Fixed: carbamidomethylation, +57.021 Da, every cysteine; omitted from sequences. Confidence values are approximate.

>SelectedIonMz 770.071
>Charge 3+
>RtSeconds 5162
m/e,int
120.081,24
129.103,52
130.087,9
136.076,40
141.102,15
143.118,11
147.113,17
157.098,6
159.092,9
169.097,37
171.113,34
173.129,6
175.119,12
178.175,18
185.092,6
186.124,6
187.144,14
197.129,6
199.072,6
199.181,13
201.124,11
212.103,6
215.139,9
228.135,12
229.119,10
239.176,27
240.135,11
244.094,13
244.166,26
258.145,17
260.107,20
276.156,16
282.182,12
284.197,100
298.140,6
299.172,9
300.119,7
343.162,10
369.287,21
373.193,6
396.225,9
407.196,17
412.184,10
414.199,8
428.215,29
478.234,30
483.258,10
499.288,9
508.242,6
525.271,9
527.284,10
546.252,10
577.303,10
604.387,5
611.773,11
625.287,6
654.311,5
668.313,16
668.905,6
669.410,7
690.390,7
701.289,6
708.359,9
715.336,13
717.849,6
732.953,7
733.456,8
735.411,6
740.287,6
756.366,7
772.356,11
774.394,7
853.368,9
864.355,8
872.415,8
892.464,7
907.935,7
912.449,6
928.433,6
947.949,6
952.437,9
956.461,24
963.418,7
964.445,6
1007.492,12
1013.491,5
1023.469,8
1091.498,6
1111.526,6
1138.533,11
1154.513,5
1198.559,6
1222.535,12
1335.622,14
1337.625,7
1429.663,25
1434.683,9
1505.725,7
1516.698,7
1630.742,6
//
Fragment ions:
ion	m/z
y(1)	147.113
y(2)	276.156
y(3)	407.196
y(4)	478.234
y(5)	577.303
y(6)	690.390
y(8)	892.464
y(9)	1007.492
y(10)	1138.533
y(13)	1429.663
y(13)(2+)	715.336
y(14)	1516.698
y(15)	1630.742
y(16)(2+)	872.415
y(17)(2+)	907.935
y(18)(2+)	956.461
b(2)	171.113
b(3)	284.197
y(1)-18	129.103
y(1)-17	130.087
y(2)-18	258.145
y(18)-17(2+)	947.949
a(2)	143.118
int(IPA)	282.182
int(AIN)	299.172
int(PAIN)	396.225
int(PAINS)	483.258
First choice: IGLIPAINSPGHMDAMLVAMEK
Match confidence: high, 99%
Modified residues: none
Explained intensity: 39%
Bond coverage: 17 of 21
Measured neutral mass: 2307.191 Da
Termini: one end was not made by the enzyme

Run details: Digestion was done with trypsin. Which instrument and fragmentation? Orbitrap Fusion Lumos and HCD.